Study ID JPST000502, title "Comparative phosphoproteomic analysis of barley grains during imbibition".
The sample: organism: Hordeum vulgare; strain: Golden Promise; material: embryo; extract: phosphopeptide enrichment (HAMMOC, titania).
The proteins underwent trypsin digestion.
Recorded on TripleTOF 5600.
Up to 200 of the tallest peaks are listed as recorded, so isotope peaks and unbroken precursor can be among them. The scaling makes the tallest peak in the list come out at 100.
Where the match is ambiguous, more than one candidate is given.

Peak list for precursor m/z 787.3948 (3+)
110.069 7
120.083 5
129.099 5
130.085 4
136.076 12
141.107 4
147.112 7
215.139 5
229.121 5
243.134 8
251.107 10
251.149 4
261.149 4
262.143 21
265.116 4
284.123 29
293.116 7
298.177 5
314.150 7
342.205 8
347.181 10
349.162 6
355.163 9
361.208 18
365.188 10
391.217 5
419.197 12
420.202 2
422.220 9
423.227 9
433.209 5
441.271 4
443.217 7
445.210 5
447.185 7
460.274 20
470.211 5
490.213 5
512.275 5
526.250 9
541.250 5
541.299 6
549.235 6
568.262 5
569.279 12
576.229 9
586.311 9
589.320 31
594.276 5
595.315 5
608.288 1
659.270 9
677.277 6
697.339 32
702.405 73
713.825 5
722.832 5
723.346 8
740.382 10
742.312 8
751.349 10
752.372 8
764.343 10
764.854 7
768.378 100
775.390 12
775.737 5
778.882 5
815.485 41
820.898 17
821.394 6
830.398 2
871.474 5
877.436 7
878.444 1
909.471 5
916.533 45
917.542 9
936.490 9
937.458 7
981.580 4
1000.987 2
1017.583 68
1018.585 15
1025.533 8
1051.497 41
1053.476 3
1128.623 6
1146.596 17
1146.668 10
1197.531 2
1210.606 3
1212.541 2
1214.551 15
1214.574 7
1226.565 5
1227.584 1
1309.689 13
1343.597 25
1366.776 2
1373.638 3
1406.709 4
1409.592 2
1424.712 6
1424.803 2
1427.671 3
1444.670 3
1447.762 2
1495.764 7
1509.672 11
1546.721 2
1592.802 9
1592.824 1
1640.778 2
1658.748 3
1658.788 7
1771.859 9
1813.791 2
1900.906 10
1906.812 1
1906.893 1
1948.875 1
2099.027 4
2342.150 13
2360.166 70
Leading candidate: NLHGFQAPADYETTLIEVVDK, probability 0.99
Mods: none | Molecular formula: C106H162N26O35 | Calculated mass: 2359.1696 Da | Precursor mass error: -3.0 ppm | Matched intensity: 72% | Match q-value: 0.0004
Peak assignments:
- 110.069: imm. H
- 120.083: imm. F
- 130.085: y1-NH3
- 136.076: imm. Y
- 147.112: y1
- 215.139: TL internal
- 243.134: IE internal
- 251.149: LH internal
- 262.143: y2
- 284.123: PAD internal
- 347.181: b3-H2O
- 355.163: APAD internal
- 361.208: y3
- 365.188: b3
- 422.220: b4
- 441.271: IEVV internal
- 447.185: PADY internal
- 460.274: y4
- 470.211: HGFQ internal
- 526.250: b10++
- 569.279: b5
- 576.229: PADYE internal
- 589.320: y5
- 677.277: PADYET internal
- 697.339: b6
- 702.405: y6
- 713.825: b13-H2O++
- 722.832: b13++
- 740.382: a7
- 751.349: b7-NH3
- 764.343: b14-H2O++
- 768.378: b7
- 815.485: y7
- 820.898: b15-H2O++
- 821.394: b15-H2O++ 13C
- 877.436: b16-H2O++
- 916.533: y8
- 917.542: y8 13C
- 1017.583: y9
- 1018.585: y9 13C
- 1051.497: b10
- 1128.623: y10-H2O
- 1197.531: b11-NH3
- 1214.551: b11
- 1309.689: y11
- 1343.597: b12
- 1406.709: y12-H2O
- 1424.712: y12
- 1495.764: y13
- 1592.802: y14
- 1640.778: b15-H2O
- 1658.788: b15
- 1771.859: b16
- 1900.906: b17
- 2099.027: b19
- 2360.166: precursor